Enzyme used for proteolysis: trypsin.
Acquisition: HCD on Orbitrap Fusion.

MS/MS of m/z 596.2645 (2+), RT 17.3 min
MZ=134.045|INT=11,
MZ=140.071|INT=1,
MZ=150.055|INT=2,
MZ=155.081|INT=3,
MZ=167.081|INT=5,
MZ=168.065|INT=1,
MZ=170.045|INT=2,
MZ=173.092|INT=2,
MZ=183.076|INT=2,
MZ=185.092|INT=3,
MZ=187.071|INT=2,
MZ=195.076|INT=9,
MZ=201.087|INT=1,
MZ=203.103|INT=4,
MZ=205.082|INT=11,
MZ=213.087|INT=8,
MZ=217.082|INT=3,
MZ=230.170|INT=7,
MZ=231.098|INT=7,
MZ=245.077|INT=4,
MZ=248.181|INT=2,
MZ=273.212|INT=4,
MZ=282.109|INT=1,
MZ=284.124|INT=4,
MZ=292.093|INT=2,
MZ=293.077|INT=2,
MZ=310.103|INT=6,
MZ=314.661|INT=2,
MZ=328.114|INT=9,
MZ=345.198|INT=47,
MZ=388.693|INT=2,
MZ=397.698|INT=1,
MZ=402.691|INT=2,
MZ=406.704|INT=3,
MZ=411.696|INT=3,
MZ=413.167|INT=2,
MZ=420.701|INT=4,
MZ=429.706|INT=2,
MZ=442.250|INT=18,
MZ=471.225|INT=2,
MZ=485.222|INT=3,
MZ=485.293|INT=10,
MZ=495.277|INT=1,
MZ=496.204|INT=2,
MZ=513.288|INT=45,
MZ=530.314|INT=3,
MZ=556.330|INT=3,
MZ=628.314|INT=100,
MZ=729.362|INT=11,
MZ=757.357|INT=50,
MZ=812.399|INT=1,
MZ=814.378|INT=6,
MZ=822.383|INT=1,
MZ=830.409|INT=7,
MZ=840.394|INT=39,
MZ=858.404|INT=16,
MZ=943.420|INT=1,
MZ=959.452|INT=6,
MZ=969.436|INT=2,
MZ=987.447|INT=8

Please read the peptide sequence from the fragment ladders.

The precursor is at m/z 596.2645, its charge is 2+, and its neutral mass is 1190.514 Da.

Here is the b series, read from the N-terminus and starting from a proton (1.007):
b1 345.198: +344.191 = D with the terminal +229.16
b2 442.250: +97.052 = P
b3 513.288: +71.038 = A
b4 628.314: +115.026 = D
b5 757.357: +129.043 = E
b6 858.404: +101.047 = T
b7 987.447: +129.043 = E
Remainder from the last b ion to MH+ minus water: 186.06 = maybe W, or A + D, or E + G; order not shown

These steps get as far as (tmt)-DPADETE[186.06], leaving the gaps open.

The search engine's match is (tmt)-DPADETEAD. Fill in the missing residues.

AD weighs 186.064, for the gap of 186.06.
Whole peptide: calculated 1190.514 Da, measured 1190.514.

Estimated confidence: 0.99
Peaks accounted for: y1 134.045 | internal EA-CO 173.092 | internal EA-H2O 183.076 | y2-H2O 187.071 | internal EA 201.087 | internal ET-CO 203.103 | y2 205.082 | internal ET-H2O 213.087 | internal DE-CO 217.082 | tag ion 230.170 | internal ET 231.098 | internal DE 245.077 | internal PAD 284.124 | b1 345.198 | internal PADE 413.167 | b2 442.250 | a3 485.293 | b3-H2O 495.277 | b3 513.288 | b4 628.314 | a5 729.362 | b5 757.357 | a6 830.409 | b6-H2O 840.394 | b6 858.404 | a7 959.452 | b7-H2O 969.436 | b7 987.447